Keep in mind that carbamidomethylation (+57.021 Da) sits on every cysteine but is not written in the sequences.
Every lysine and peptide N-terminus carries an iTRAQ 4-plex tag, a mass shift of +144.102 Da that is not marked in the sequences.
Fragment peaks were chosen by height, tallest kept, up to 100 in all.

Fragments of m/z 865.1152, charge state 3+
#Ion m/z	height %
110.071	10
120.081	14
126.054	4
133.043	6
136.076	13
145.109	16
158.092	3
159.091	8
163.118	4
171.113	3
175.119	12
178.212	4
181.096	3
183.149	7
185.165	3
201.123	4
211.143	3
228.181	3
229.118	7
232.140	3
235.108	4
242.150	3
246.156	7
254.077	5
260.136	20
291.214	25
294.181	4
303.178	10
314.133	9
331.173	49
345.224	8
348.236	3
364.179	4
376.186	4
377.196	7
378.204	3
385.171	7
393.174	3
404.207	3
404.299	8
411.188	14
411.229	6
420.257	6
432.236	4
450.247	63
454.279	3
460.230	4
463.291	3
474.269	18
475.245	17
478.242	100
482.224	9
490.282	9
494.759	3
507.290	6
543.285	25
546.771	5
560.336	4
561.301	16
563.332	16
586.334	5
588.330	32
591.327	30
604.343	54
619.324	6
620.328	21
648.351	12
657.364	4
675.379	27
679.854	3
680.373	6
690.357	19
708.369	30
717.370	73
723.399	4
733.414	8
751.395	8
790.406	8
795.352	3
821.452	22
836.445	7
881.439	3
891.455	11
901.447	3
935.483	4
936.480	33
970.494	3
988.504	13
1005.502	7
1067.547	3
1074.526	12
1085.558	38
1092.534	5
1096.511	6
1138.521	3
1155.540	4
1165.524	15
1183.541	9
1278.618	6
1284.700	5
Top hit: SLESFLDCSLVLPPTDAPSEK (prob. 99%)
Modified residues: only the fixed ones; Bond coverage: 18 of 20; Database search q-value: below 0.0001; Protein match: Band 3 anion transport protein (Slc4a1, P04919); Neutral mass: 2592.324 Da
Peak identities: imm. F = 120.08, imm. C(cam) = 133.04, whole tag = 145.11, b1 = 232.14, y1 = 291.21, PTD internal = 314.13, b2 = 345.22, FLD internal = 376.19, PTDA internal = 385.17, PPTD internal = 411.19, y2 = 420.26, b3 = 474.27, PPTDA internal = 482.22, y8++ = 494.76, y3 = 507.29, y9++ = 543.29, b4 = 561.30, y4-H2O = 586.33, y4 = 604.34, y5-H2O = 657.36, y5 = 675.38, a5 = 680.37, b5-H2O = 690.36, b5 = 708.37, y6 = 790.41, b6 = 821.45, y7 = 891.46, b7 = 936.48, y8-H2O = 970.49, y8 = 988.50, y9-H2O = 1067.55, y9 = 1085.56, b8 = 1096.51, a9 = 1155.54, b9-H2O = 1165.52, b9 = 1183.54, b10-H2O = 1278.62

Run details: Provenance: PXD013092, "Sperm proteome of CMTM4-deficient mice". The biological source of the sample is Mus musculus. Conditions of this sample: material: sperm; itraq mix: Cmtm4 knockout and wild type. Digested with trypsin. Source instrument: Q Exactive.